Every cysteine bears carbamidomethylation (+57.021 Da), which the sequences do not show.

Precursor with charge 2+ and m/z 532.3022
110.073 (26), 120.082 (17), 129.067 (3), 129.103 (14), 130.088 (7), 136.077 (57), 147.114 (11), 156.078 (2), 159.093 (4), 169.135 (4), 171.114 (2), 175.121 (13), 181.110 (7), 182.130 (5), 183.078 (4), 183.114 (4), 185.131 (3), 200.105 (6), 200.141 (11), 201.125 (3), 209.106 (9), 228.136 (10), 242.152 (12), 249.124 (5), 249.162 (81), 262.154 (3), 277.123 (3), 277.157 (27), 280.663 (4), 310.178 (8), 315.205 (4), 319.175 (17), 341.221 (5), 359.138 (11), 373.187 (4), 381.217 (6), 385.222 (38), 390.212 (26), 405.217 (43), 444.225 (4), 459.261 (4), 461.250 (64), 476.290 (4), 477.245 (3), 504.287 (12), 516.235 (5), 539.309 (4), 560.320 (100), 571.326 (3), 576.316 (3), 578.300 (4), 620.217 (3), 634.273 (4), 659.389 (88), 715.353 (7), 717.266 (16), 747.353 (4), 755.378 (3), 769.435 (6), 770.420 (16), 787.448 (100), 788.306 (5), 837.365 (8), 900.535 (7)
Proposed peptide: YLQVVAAGSR (99%)
Theoretical neutral mass: 1062.5822 Da | Intensity explained: 77% | Cleavages seen: 9 of 9 | Source protein: Zinc phosphodiesterase ELAC protein 2 (ELAC2, Q9BQ52) | Location: 59-68 | Measured neutral mass: 1062.590 Da
Peak identities: 175.12: y1+ | 262.15: y2+ | 319.18: y3+ | 390.21: y4+ | 461.25: y5+ | 560.32: y6+ | 280.66: y6++ | 659.39: y7+ | 787.45: y8+ | 900.54: y9+ | 277.16: b2+ | 405.22: b3+ | 504.29: b4+ | 373.19: y4-NH3+ | 444.23: y5-NH3+ | 769.44: y8-H2O+ | 770.42: y8-NH3+ | 385.22: y8-H2O++ | 249.16: a2+ | 476.29: a4+ | 129.07: internal AG | 171.11: internal VA | 200.11: internal AAG | 200.14: internal QV-CO | 228.14: internal QV | 242.15: internal LQ | 341.22: internal LQV | 136.08: imm Y

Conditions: This one is from Homo sapiens. Fragmentation technique: HCD.